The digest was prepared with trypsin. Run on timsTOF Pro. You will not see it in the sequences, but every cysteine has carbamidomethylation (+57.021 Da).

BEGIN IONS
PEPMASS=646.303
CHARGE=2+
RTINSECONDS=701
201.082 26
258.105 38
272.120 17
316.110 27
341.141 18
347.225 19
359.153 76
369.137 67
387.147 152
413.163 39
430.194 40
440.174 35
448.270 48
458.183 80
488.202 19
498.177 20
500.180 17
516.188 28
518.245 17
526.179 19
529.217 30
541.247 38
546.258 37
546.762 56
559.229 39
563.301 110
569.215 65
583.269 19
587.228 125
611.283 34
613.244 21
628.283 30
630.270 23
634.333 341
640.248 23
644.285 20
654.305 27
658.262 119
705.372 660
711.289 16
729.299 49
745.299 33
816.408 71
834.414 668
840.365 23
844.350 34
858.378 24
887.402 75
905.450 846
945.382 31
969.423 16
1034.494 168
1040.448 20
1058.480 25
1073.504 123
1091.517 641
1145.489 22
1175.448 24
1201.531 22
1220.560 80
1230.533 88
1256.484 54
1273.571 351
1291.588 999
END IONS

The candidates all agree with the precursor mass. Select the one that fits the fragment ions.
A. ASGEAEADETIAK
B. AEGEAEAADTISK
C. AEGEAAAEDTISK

B

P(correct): 0.99
Peak labels:
- 201.082: b2
- 258.105: b3
- 272.120: internal-AEA
- 316.110: internal-EGE
- 347.225: y3
- 359.153: a4
- 369.137: b4-H2O
- 387.147: b4
- 440.174: b5-H2O
- 448.270: y4
- 458.183: b5
- 546.258: y11++
- 559.229: a6
- 563.301: y5
- 569.215: b6-H2O
- 587.228: b6
- 630.270: a7
- 634.333: y6
- 640.248: b7-H2O
- 658.262: b7
- 705.372: y7
- 711.289: b8-H2O
- 729.299: b8
- 816.408: y8-H2O
- 834.414: y8
- 905.450: y9
- 945.382: b10
- 1034.494: y10
- 1040.448: b11-H2O
- 1073.504: y11-H2O
- 1091.517: y11
- 1145.489: b12
- 1220.560: y12
- 1291.588: precursor